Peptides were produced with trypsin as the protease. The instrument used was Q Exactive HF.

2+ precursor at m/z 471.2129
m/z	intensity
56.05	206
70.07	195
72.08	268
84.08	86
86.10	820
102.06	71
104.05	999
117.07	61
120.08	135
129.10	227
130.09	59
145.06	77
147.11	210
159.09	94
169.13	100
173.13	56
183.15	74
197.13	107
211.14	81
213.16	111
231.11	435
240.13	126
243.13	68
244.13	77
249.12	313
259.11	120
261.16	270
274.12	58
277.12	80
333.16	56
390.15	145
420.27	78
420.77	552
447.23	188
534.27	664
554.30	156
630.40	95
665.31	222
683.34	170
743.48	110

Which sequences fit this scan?
EFMSWNK 99%

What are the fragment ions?
84.08 [imm K-NH3], 102.06 [a_1], 104.05 [imm M], 120.08 [imm F], 129.10 [y_1-H2O], 130.09 [y_1-NH3], 147.11 [y_1], 159.09 [imm W], 244.13 [y_2-NH3], 249.12 [a_2], 259.11 [b_2-H2O], 261.16 [y_2], 274.12 [internal SW], 277.12 [b_2], 333.16 [y_5++], 390.15 [b_3-H2O], 447.23 [y_3], 534.27 [y_4], 665.31 [y_5]

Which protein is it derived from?
F-type H+-transporting ATPase subunit epsilon (CNAG_00894, J9VP74), residues 7 to 13.

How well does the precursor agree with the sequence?
Expected m/z 471.2129; deviation 0.0 ppm.

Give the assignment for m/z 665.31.
m/z 665.31, ion y_5, the last 5 residues (MSWNK), charge 1+.